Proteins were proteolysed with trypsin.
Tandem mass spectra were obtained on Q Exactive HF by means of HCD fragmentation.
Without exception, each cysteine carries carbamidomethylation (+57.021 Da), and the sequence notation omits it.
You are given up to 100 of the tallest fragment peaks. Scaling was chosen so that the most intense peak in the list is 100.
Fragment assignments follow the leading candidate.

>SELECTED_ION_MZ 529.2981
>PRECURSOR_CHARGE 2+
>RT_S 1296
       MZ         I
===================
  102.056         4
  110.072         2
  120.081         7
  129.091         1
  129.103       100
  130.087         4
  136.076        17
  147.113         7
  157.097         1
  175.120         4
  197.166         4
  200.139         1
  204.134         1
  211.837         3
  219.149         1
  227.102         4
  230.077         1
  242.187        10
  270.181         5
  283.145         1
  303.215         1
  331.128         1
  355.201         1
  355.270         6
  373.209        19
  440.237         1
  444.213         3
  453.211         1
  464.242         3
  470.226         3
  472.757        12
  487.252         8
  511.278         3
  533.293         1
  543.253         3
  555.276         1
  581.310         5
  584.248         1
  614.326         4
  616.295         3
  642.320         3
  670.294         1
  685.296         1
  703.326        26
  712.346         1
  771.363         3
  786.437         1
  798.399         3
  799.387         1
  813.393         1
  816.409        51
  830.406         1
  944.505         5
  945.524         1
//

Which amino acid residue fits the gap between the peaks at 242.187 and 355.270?
Gap: 113.083 | Match: leucine or isoleucine (L/I) | Residue mass: 113.084

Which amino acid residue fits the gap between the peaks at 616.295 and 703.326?
Observed difference: 87.031. Matching residue: serine (S). Residue mass: 87.032.

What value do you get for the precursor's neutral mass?
Neutral mass: 1056.582 Da; formula: (m/z − 1.00728) × 2.

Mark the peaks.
{"102.056": "Imm-E", "129.103": "y1-H2O", "130.087": "y1-NH3", "147.113": "y1", "227.102": "int. PE", "242.187": "b2", "331.128": "int. SEN", "355.201": "y3-H2O", "355.270": "b3", "373.209": "y3", "464.242": "y8-NH3^2", "470.226": "y4-NH3", "472.757": "y8^2", "487.252": "y4", "616.295": "y5", "703.326": "y6", "798.399": "y7-H2O", "799.387": "y7-NH3", "816.409": "y7", "944.505": "y8"}

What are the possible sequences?
1. IKISENPEK (near certain, 99%)
Likely co-fragmented peptide: AREEGVETMYDRK [z=3] - y2 303.215, b5 543.253, b6 642.320, y5 712.346, b7 771.363, y6 813.393